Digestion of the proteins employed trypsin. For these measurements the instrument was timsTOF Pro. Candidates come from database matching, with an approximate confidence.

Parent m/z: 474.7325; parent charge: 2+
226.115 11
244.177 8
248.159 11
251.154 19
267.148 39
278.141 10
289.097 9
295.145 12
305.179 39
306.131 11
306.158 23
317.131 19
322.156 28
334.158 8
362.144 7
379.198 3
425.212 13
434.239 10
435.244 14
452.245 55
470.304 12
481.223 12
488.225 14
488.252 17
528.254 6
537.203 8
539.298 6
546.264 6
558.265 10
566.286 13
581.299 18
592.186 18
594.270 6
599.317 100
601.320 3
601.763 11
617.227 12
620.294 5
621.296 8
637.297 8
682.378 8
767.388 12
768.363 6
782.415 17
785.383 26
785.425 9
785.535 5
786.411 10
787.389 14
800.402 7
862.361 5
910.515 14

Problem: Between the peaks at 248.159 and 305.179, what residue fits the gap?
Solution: They sit 57.020 apart, and that matches glycine (G) (residue mass 57.021).

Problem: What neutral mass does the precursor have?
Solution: First m/z − 1.00728, then × 2: 947.450 Da.

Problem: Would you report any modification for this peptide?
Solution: Negative.

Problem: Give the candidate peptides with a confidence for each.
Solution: YWFFGTK [99%]

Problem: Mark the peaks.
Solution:
y(5)	599.32
y(4)	452.25
y(3)	305.18
a(2)	322.16
y(6)	785.38
y(5)-H2O	581.30
y(6)-H2O	767.39
y(2)	248.16
y(4)-H2O	434.24
y(6)-NH3	768.36

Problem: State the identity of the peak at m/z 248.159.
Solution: The identity of the m/z 248.159 peak is y(2): the last 2 residues (TK), charge 1+.

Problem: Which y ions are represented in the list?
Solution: y2, y3, y4, y5 and y6.

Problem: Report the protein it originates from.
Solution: Complement factor H-like isoform X1 (LOC113064969, A0A6P6M5B8, Carassius auratus), residues 948 to 954.